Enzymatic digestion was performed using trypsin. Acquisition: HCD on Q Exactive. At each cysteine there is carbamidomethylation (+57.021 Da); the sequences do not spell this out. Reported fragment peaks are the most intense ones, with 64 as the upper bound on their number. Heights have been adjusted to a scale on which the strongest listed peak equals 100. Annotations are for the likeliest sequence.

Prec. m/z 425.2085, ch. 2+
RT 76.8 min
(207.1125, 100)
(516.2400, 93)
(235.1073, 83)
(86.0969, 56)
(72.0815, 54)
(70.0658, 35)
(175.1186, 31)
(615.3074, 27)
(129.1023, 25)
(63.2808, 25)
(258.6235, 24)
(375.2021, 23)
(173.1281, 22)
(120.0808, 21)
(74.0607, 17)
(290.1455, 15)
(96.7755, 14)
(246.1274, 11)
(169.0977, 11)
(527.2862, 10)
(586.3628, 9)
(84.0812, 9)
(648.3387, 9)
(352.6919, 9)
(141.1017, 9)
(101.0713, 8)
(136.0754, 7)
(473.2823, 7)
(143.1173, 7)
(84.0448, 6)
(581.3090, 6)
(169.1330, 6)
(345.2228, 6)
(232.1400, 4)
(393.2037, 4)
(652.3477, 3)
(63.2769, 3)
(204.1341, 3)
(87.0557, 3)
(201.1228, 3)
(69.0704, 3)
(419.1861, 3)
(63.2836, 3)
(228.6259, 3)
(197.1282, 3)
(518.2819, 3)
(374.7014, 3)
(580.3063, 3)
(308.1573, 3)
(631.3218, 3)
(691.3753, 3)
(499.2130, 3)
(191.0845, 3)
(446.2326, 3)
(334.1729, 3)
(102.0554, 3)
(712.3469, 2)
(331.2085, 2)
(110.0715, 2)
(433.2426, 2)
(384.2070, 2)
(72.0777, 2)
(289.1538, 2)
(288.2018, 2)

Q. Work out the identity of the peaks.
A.
* 175.1186 = y1
* 290.1455 = y2
* 419.1861 = y3
* 516.2400 = y4
* 258.6235 = y4^2
* 615.3074 = y5
* 308.1573 = y5^2
* 235.1073 = b2
* 334.1729 = b3
* 499.2130 = y4-NH3
* 207.1125 = a2
* 169.1330 = internal-VP-CO
* 197.1282 = internal-VP
* 70.0658 = imm. P
* 72.0815 = imm. V
* 84.0448 = imm. E-H2O
* 102.0554 = imm. E
* 120.0808 = imm. F

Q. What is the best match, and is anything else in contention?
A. {"SFVPEDR": "95%"}

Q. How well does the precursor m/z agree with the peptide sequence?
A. A theoretical m/z of 425.2087 puts the error at -0.5 ppm.

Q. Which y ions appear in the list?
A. y1, y2, y3, y4 and y5.

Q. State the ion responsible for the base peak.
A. The peak at m/z 207.1125 belongs to a2, i.e. the first 2 residues (SF), charge 1+, minus CO.